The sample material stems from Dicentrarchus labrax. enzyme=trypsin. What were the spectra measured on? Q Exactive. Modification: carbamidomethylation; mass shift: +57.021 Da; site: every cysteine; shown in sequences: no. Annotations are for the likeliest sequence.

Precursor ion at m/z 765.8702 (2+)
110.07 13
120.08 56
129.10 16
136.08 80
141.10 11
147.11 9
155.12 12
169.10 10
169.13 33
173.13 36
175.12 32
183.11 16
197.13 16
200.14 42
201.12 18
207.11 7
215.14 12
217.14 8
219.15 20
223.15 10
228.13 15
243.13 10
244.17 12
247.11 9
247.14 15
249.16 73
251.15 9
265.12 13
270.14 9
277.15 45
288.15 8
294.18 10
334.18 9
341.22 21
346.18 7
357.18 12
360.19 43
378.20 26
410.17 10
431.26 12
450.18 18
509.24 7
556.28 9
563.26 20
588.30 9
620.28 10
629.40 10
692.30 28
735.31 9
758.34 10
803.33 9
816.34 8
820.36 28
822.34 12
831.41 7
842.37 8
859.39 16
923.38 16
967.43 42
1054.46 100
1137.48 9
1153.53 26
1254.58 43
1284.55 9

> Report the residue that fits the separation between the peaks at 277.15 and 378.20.
That is a gap of 101.05, so it matches threonine (T) (residue mass 101.05).

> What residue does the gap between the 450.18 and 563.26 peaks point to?
The gap is 113.08, which matches leucine or isoleucine (L/I), residue mass 113.08.

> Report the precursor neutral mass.
In daltons, 1529.726, from (m/z − 1.00728) × 2.

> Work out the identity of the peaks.
y1+ at 175.12 | y3+ at 450.18 | y4+ at 563.26 | y5+ at 692.30 | y6+ at 820.36 | y7+ at 967.43 | y8+ at 1054.46 | y9+ at 1153.53 | y10+ at 1254.58 | b2+ at 277.15 | b3+ at 378.20 | y6-NH3+ at 803.33 | b3-H2O+ at 360.19 | a2+ at 249.16 | internal-TV-CO at 173.13 | internal-TV-H2O at 183.11 | internal-TV at 201.12 | internal-EI-CO at 215.14 | internal-EI at 243.13 | internal-YT-H2O at 247.11 | internal-YT at 265.12 | internal-TVS-H2O at 270.14 | internal-TVS at 288.15 | internal-VSF at 334.18 | imm(F) at 120.08 | imm(Y) at 136.08

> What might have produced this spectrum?
LYTVSFQEICDR
Confidence: firm, 99%

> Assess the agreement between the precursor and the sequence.
The theoretical value, m/z 765.8665, yields a relative error of +4.8 ppm.